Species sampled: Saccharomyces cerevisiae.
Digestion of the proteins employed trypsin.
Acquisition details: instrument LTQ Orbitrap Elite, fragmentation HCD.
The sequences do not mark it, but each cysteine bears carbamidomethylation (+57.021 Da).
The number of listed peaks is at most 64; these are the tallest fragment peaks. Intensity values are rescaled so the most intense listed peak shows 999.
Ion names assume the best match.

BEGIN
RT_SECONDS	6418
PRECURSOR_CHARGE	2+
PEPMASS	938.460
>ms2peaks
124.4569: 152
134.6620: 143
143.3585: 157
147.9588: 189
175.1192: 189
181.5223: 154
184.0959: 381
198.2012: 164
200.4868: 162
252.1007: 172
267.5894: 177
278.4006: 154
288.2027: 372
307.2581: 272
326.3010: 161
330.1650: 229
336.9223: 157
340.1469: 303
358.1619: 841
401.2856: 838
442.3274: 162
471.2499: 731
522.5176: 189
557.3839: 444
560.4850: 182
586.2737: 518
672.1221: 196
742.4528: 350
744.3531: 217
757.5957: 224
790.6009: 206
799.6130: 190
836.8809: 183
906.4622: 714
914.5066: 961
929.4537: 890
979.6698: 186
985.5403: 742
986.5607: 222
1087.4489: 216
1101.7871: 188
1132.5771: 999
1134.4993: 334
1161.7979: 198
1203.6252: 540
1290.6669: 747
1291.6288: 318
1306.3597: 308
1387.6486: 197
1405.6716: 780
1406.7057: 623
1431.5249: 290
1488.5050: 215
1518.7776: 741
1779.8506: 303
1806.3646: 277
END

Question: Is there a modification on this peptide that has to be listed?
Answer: Yes. The peptide carries the following: succinylation on K1 and oxidation on M7.

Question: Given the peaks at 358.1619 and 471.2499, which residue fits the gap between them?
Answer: The observed gap, 113.0880, agrees with the residue mass of leucine or isoleucine (L/I), 113.0841.

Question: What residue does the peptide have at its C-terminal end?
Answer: R, that is, arginine.

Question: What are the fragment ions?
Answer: y1 at 175.1192, y2 at 288.2027, a2 at 330.1650, b2-H2O at 340.1469, b2 at 358.1619, y3 at 401.2856, b3 at 471.2499, y5 at 557.3839, b4 at 586.2737, y7 at 742.4528, b6 at 744.3531, p-CH4SO 2+ at 906.4622, y9 at 914.5066, p-H2O 2+ at 929.4537, y10 at 985.5403, y11 at 1132.5771, y12 at 1203.6252, y13 at 1290.6669, y14-H2O at 1387.6486, y14 at 1405.6716, y15 at 1518.7776

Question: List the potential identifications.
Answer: K(succ)ELDSAM(ox)AGDNAGVLLR (prob. 0.99)

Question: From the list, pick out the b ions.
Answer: b2, b3, b4 and b6.

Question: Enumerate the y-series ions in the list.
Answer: y1, y2, y3, y5, y7, y9, y10, y11, y12, y13, y14 and y15.

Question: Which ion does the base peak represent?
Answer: The peak at m/z 1132.5771 is y11: the last 11 residues (MAGDNAGVLLR), charge 1+.